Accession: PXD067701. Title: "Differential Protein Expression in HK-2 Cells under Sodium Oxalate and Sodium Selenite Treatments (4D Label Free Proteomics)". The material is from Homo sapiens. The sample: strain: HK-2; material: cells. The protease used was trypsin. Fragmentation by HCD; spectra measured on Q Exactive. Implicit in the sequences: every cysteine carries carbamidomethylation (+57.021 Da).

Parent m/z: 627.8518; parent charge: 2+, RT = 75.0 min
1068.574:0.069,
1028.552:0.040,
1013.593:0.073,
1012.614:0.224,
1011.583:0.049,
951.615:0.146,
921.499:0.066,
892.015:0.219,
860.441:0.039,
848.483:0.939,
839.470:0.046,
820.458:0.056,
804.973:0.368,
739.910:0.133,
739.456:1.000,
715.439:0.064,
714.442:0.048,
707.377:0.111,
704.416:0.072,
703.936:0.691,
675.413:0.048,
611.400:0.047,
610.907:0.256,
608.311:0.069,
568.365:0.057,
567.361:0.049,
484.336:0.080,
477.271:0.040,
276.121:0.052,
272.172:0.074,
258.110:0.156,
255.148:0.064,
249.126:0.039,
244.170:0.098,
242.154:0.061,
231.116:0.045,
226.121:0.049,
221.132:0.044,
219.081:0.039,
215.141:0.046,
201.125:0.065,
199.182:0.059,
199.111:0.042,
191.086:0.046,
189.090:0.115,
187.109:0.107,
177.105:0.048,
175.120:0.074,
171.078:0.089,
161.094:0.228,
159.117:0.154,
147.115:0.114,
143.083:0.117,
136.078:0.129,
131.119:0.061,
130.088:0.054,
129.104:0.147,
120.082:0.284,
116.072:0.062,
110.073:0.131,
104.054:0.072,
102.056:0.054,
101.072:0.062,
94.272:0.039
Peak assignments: {"101.072": "Imm-Q", "104.054": "Imm-M", "120.082": "Imm-F", "129.104": "y1-H2O", "130.088": "y1-NH3", "147.115": "y1", "187.109": "b2", "477.271": "y4", "608.311": "y5", "707.377": "y6", "820.458": "y7", "921.499": "y8", "1068.574": "y9"}
Shortlist: {"SVFTLVMTQTK": "90%"}
Modifications: none; Calculated mass: 1253.6690 Da; Error: +16.0 ppm; Cleavages seen: 7 of 10; Protein: Kinesin-like protein KIF14 (KIF14, Q15058); Species: Homo sapiens; Precursor neutral mass: 1253.689 Da; Specificity: one end was not made by the enzyme; Order not fixed by the main ion series: S1-V2, T8-T10